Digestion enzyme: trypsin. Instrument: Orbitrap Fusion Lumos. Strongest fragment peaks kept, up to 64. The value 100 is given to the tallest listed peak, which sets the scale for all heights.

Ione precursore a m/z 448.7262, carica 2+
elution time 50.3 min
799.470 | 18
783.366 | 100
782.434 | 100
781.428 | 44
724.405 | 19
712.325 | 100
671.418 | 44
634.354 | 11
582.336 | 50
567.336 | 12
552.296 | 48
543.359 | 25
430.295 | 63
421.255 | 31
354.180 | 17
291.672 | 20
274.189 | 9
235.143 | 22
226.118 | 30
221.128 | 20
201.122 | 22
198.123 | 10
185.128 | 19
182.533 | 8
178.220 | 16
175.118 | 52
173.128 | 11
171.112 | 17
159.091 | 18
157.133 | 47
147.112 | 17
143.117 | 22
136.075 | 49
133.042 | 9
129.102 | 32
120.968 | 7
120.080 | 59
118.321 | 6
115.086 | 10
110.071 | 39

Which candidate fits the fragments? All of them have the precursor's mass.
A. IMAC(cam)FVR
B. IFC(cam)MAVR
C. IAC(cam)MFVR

C
Matched fragment ions of the b and y series: 4 for A, 3 for B and 7 for C.

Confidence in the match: near certain
Fragment annotation: 712.325 -> y_5, 783.366 -> y_6, 120.080 -> imm. F, 175.118 -> y_1, 552.296 -> y_4, 157.133 -> a_2, 421.255 -> y_3, 185.128 -> b_2, 274.189 -> y_2, 133.042 -> imm. C(cam)